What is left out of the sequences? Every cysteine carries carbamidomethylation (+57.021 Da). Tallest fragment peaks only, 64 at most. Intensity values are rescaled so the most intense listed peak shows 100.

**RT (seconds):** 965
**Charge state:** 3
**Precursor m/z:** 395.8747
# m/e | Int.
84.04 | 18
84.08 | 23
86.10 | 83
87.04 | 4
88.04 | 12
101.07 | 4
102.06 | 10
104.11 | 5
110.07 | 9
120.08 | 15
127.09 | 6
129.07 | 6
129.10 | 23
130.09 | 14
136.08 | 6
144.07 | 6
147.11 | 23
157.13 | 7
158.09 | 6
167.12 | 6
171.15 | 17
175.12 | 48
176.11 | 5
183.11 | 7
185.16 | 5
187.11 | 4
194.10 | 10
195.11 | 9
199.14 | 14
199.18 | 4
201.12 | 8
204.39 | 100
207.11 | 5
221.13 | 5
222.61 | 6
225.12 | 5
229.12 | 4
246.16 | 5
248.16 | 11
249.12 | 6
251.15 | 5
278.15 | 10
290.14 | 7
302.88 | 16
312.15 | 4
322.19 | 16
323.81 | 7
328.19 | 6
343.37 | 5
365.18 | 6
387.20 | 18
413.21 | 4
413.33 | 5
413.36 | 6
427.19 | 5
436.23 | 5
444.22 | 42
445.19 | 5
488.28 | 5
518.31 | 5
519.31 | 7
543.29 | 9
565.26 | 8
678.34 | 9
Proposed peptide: VVESLDVGPDR (99%)
Modifications: none; Elemental formula: C50H84N14O19; Calculated mass: 1184.6037 Da; Backbone bonds with an ion: 7 of 10; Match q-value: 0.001; Source protein: Collagen alpha-3(VI) chain (Col6a3, E9PWQ3); Taxon: Mus musculus; Measured neutral mass: 1184.602 Da; Stretches of unproven order: S4-D6
Peak assignments:
* 84.04 = E-H2O immonium
* 86.10 = L/I immonium
* 88.04 = D immonium
* 102.06 = E immonium
* 158.09 = y(1)-NH3
* 171.15 = a(2)
* 175.12 = y(1)
* 194.10 = y(3)²⁺
* 199.14 = b(2)
* 222.61 = y(4)²⁺
* 290.14 = y(2)
* 328.19 = b(3)
* 387.20 = y(3)
* 427.19 = y(4)-NH3
* 444.22 = y(4)
* 445.19 = internal ESLD
* 543.29 = y(5)

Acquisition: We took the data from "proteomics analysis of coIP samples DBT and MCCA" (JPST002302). Organism of origin: Mus musculus. Sample conditions: treatment: IgG control pull-down. Protease: trypsin. Precursors were fragmented using HCD; instrument: Q Exactive.